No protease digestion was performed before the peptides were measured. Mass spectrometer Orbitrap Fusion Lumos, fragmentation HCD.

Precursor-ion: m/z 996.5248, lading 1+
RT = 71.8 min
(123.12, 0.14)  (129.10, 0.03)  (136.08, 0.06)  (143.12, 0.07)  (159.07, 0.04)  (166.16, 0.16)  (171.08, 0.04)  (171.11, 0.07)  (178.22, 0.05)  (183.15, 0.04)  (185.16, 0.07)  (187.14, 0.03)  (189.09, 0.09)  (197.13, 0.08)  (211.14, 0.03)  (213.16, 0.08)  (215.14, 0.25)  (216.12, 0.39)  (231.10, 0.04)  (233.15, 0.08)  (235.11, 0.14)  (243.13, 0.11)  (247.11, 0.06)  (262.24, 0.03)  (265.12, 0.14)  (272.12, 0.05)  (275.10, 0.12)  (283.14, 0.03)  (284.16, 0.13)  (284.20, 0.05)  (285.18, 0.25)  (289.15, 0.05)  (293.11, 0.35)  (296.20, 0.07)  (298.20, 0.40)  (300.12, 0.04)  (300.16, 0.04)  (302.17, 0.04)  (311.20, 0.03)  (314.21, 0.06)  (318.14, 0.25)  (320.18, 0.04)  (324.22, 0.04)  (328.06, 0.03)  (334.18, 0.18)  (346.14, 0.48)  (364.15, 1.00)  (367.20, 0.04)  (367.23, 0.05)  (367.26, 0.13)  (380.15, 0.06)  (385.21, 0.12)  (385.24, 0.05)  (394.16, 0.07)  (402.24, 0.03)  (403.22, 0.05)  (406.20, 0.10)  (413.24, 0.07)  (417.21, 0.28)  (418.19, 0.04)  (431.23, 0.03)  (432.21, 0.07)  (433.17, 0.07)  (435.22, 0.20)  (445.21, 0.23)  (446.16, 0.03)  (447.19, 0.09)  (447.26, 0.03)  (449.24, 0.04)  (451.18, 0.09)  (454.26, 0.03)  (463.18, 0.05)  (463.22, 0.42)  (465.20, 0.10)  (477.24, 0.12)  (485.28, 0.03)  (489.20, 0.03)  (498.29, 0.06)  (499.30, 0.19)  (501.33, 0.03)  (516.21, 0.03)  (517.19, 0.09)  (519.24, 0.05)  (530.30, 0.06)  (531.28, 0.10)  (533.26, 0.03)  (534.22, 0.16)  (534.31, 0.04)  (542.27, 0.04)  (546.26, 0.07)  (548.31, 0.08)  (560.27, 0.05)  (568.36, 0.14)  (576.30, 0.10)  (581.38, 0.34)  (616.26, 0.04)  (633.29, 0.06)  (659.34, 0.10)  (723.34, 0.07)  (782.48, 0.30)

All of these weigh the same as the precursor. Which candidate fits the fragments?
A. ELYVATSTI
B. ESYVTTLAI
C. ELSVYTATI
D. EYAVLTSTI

The peptide is EYAVLTSTI (D).

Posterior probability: 99%
Peaks accounted for: 136.08 = immonium Y, 215.14 = y_2-H2O, 233.15 = y_2, 265.12 = a_2, 284.20 = internal AVL, 293.11 = b_2, 296.20 = internal VLT-H2O, 302.17 = y_3-H2O, 314.21 = internal VLT, 320.18 = y_3, 334.18 = internal YAV, 364.15 = b_3, 385.24 = internal AVLT, 403.22 = y_4-H2O, 435.22 = a_4, 445.21 = b_4-H2O, 447.26 = internal YAVL, 463.22 = b_4, 534.31 = y_5, 548.31 = a_5, 576.30 = b_5, 659.34 = b_6-H2O